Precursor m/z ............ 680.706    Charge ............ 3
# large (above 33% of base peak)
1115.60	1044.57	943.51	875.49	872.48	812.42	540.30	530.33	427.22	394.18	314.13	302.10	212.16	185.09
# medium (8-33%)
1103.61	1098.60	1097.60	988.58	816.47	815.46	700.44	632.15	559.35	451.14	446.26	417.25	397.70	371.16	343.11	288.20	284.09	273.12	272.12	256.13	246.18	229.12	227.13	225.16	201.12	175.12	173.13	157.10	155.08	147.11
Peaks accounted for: y1 175.12; y2 288.20; y3 417.25; y4 530.33; y6 700.44; y7 815.46; y8 872.48; y9 943.51; y10 1044.57; y11 1115.60; b2 185.09; b3 314.13; b4 427.22; b5 540.30; b8 812.42; b11 1097.60; y11-NH3 1098.60; a2 157.10; int SL-CO 173.13; int SL 201.12; int ANS 273.12
Peptide matches:
1. [Acetyl]-AAELIANSLATAGDGLIELR	probable
PTMs: acetylation on the N-terminus | Calculated mass: 2039.0899 Da | Matched intensity: 62% | Order not shown by the fragments: A1-A2, A6-S8, G15-L16

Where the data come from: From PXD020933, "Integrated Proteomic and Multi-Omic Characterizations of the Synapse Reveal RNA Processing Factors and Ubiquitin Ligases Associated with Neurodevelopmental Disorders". Organisms in this study: Homo sapiens and Mus musculus. PSD fractionation (sucrose/Triton/deoxycholate) or antibody immunoprecipitation from cortex lysate; SDS-PAGE, gel slices trypsin-digested, peptides extracted, stage-tip desalting; nanoLC (EASY-nLC1200) on Q Exactive Plus Orbitrap. Recorded for this sample: strain: hiPSC-derived induced neurons; material: induced neurons; time: 3 weeks; extract: postsynaptic density fraction. Peptides were generated by digestion with trypsin. Fragmentation mode: HCD.